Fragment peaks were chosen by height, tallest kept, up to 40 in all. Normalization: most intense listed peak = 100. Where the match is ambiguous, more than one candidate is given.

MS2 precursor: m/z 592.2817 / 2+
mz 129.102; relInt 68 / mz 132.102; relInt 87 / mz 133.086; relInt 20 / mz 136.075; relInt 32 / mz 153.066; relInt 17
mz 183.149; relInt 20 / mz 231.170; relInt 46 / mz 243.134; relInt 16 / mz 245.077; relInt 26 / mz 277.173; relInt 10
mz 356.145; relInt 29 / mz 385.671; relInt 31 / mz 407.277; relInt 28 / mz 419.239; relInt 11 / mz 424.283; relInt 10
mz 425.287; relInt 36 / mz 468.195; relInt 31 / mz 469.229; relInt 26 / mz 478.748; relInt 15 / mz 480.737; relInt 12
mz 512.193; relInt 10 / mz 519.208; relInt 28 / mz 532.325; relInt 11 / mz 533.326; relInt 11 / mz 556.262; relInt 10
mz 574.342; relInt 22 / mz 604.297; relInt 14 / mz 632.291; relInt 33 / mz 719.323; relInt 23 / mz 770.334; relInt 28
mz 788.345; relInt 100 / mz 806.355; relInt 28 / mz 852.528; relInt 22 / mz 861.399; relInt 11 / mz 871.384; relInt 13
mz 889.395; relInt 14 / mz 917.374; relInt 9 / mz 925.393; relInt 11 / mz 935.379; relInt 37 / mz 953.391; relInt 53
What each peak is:
y1 +L: 132.102
y2 +V: 231.170
b4: 519.208
b5 +I: 632.291
b6 +S: 719.323
b7 +S: 806.355
b8 +M(ox): 953.391
b7-H2O: 788.345
b8-CH4SO: 889.395
b8-H2O: 935.379
a5: 604.297
a8: 925.393
internal EI: 243.134
internal PEE: 356.145
internal PEEI: 469.229
internal PEEIS: 556.262
immonium Y: 136.075
Putative peptide: YPEEISSM(ox)VL - 0.98
Modifications: oxidation on M8 | Elemental formula: C52H82N10O19S | Theoretical neutral mass: 1182.5478 Da | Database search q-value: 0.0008 | Observed mass: 1182.549 Da | Order taken from the database: Y1-E4

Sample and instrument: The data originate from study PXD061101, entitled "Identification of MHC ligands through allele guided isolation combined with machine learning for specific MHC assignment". Derived from Homo sapiens. Recorded for this sample: strain: LP-1; material: cell line MHC class I immunopeptides; extract: 35% acetonitrile C18 elution. Digestion enzyme: none used. Tandem mass spectra were obtained on Q Exactive by means of HCD fragmentation.